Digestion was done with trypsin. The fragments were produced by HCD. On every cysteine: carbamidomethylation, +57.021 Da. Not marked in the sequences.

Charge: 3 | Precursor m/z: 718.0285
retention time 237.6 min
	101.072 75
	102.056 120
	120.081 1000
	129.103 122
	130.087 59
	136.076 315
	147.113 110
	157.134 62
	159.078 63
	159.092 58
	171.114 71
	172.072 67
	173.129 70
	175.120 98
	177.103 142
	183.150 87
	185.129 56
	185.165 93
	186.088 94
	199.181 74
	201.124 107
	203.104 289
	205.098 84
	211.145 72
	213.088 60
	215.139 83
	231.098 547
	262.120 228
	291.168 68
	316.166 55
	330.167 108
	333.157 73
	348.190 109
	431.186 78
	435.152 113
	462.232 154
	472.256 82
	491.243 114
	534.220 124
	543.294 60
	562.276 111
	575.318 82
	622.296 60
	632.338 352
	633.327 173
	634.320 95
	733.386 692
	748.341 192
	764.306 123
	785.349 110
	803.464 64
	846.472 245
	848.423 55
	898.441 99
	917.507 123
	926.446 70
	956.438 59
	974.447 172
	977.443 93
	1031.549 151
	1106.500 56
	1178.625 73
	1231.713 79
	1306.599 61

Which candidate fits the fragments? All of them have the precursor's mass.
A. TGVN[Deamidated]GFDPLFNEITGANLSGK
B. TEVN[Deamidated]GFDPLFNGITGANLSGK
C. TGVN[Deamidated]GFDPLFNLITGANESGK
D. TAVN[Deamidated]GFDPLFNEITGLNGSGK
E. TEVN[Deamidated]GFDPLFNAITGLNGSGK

Option E.

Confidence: confident, 99%
Interpreted peaks: imm E = 102.056 | imm F = 120.081 | y1-18 = 129.103 | y1-17 = 130.087 | y1 = 147.113 | AI-28 internal = 157.134 | TG internal = 159.078 | GL internal = 171.114 | NG internal = 172.072 | GF-28 internal = 177.103 | PL-28 internal = 183.150 | AI internal = 185.129 | NA internal = 186.088 | a2 = 203.104 | GF internal = 205.098 | PL internal = 211.145 | b2-18 = 213.088 | IT internal = 215.139 | b2 = 231.098 | FN internal = 262.120 | y3 = 291.168 | b3 = 330.167 | FNA internal = 333.157 | y4 = 348.190 | N[Deamidated]GFD internal = 435.152 | y5 = 462.232 | PLFN internal = 472.256 | PLFNA internal = 543.294 | y6 = 575.318 | y7 = 632.338 | y8 = 733.386 | b7 = 764.306 | y9 = 846.472 | y10 = 917.507 | b9-18 = 956.438 | b9 = 974.447 | y11 = 1031.549 | y12 = 1178.625 | b12 = 1306.599